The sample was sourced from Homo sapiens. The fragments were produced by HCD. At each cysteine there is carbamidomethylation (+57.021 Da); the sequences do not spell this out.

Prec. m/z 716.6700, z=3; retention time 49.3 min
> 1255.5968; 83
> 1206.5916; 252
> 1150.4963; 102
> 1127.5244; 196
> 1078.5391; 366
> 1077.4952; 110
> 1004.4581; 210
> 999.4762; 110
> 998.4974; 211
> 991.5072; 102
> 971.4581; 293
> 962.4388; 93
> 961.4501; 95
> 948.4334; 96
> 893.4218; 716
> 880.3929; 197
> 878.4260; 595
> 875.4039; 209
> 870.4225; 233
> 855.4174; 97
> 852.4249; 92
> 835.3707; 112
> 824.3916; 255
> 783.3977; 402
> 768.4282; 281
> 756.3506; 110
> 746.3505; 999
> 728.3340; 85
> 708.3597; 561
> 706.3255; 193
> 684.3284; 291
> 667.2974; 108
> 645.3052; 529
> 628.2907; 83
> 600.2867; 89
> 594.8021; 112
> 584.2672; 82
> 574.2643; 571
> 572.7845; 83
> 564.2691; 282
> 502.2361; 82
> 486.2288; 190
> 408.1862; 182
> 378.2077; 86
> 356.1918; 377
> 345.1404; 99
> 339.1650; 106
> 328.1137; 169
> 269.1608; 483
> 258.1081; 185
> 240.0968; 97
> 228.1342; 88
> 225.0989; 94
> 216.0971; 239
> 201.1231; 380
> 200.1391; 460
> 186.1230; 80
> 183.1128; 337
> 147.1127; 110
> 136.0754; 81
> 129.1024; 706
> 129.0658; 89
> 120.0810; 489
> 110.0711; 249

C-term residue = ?
Leucine or isoleucine, L/I.

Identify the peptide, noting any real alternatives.
1. AKGPSENVSQEQFTASMSHL: 0.99

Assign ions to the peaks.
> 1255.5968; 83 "b12"
> 1206.5916; 252 "unassigned"
> 1150.4963; 102 "unassigned"
> 1127.5244; 196 "b11"
> 1078.5391; 366 "unassigned"
> 1077.4952; 110 "unassigned"
> 1004.4581; 210 "y9-NH3"
> 999.4762; 110 "unassigned"
> 998.4974; 211 "b10"
> 991.5072; 102 "unassigned"
> 971.4581; 293 "unassigned"
> 962.4388; 93 "unassigned"
> 961.4501; 95 "unassigned"
> 948.4334; 96 "unassigned"
> 893.4218; 716 "y8"
> 880.3929; 197 "unassigned"
> 878.4260; 595 "unassigned"
> 875.4039; 209 "y8-H2O"
> 870.4225; 233 "b9"
> 855.4174; 97 "unassigned"
> 852.4249; 92 "b9-H2O"
> 835.3707; 112 "unassigned"
> 824.3916; 255 "unassigned"
> 783.3977; 402 "b8"
> 768.4282; 281 "unassigned"
> 756.3506; 110 "unassigned"
> 746.3505; 999 "y7"
> 728.3340; 85 "y7-H2O"
> 708.3597; 561 "unassigned"
> 706.3255; 193 "unassigned"
> 684.3284; 291 "b7"
> 667.2974; 108 "b7-NH3"
> 645.3052; 529 "y6"
> 628.2907; 83 "b12 2+"
> 600.2867; 89 "unassigned"
> 594.8021; 112 "unassigned"
> 584.2672; 82 "unassigned"
> 574.2643; 571 "y5"
> 572.7845; 83 "unassigned"
> 564.2691; 282 "b11 2+"
> 502.2361; 82 "y9-H2O 2+"
> 486.2288; 190 "unassigned"
> 408.1862; 182 "unassigned"
> 378.2077; 86 "unassigned"
> 356.1918; 377 "y3"
> 345.1404; 99 "int SQE"
> 339.1650; 106 "unassigned"
> 328.1137; 169 "unassigned"
> 269.1608; 483 "y2"
> 258.1081; 185 "int QE"
> 240.0968; 97 "int QE-H2O"
> 228.1342; 88 "unassigned"
> 225.0989; 94 "int SH"
> 216.0971; 239 "int SQ"
> 201.1231; 380 "unassigned"
> 200.1391; 460 "b2"
> 186.1230; 80 "int KG"
> 183.1128; 337 "b2-NH3"
> 147.1127; 110 "unassigned"
> 136.0754; 81 "unassigned"
> 129.1024; 706 "unassigned"
> 129.0658; 89 "unassigned"
> 120.0810; 489 "b3-H2O 2+"
> 110.0711; 249 "Imm-H"

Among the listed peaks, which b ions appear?
b2, b7, b8, b9, b10, b11 and b12.

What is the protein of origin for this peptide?
MTOR-associated protein MEAK7 (MEAK7, Q6P9B6), residues 79 to 98.

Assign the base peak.
What appears at m/z 746.3505 is y7, namely the last 7 residues (TASMSHL), charge 1+.

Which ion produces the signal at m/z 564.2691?
That peak, m/z 564.2691, is b11 2+: the first 11 residues (AKGPSENVSQE), charge 2+.